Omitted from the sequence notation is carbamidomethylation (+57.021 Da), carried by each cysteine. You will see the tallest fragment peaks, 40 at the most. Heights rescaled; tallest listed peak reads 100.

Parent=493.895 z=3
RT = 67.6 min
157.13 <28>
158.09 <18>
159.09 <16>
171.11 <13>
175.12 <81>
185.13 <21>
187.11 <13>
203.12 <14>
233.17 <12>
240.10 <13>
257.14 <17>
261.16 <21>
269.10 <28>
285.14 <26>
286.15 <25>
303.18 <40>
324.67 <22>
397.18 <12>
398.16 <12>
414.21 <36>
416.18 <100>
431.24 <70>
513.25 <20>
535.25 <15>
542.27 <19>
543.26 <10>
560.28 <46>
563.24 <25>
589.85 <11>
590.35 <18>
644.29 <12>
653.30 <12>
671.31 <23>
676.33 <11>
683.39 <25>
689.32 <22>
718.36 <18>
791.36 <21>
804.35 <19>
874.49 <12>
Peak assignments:
- y1 +R, 175.12
- y2 +Q, 303.18
- y3 +Q, 431.24
- y4 +E, 560.28
- y5 +E, 689.32
- y6 +D, 804.35
- b3 +FMH, 416.18
- b4 +F, 563.24
- b5 +L, 676.33
- b6 +D, 791.36
- y1-NH3, 158.09
- y2-NH3, 286.15
- y3-NH3, 414.21
- y4-H2O, 542.27
- y5-H2O, 671.31
- b3-H2O, 398.16
- a4, 535.25
- int HF-CO, 257.14
- int MH, 269.10
- int HF, 285.14
- int HFLD, 513.25
Peptide call: FMHFLDEEQQR
How sure: confident, 99%
Molecular formula: C65H94N18O20S | Intensity explained: 69% | Backbone bonds with an ion: 8 of 10 | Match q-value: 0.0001 | Protein match: NADH dehydrogenase [ubiquinone] 1 beta subcomplex subunit 5, mitochondrial (100174851, B5A989) | Organism: Bombyx mori | Residues whose order the peaks leave open: F1-H3

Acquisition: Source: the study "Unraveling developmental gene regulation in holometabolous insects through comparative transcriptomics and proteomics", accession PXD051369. Derived from Bombyx mori. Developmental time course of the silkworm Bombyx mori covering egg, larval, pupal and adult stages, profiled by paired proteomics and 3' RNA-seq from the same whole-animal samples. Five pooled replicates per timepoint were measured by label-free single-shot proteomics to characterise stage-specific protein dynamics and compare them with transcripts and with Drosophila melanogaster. Recorded for this sample: material: whole animal; time: pupa, day 3 post-pupation; stage: pupa. The digest was prepared with trypsin. How were the spectra acquired? On Orbitrap Exploris 480, using HCD.